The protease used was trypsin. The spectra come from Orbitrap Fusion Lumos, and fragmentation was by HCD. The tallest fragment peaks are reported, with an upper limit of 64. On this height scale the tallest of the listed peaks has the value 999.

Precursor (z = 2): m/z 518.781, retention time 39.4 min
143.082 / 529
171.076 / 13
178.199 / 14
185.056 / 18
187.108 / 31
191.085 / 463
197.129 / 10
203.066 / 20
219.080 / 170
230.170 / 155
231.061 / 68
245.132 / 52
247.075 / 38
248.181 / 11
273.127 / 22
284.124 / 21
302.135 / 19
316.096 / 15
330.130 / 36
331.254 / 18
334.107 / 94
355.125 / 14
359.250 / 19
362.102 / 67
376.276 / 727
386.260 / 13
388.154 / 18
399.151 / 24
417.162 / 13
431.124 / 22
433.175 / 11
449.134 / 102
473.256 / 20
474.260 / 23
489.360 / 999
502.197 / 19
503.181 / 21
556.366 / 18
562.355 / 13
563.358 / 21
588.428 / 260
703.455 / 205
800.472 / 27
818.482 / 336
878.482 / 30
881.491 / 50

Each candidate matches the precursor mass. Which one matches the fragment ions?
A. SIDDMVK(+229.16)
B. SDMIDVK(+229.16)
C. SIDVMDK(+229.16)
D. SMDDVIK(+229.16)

Result: D, SMDDVIK(+229.16).

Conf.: 98%
Assigned peaks: a2 191.085 | int(DD-CO) 203.066 | b2 219.080 | whole tag 230.170 | int(DD) 231.061 | int(MD) 247.075 | b3-H2O 316.096 | int(DDV) 330.130 | b3 334.107 | y1-NH3 359.250 | int(MDD) 362.102 | y1 376.276 | b4-H2O 431.124 | b4 449.134 | y2 489.360 | y3 588.428 | y4 703.455 | y5-H2O 800.472 | y5 818.482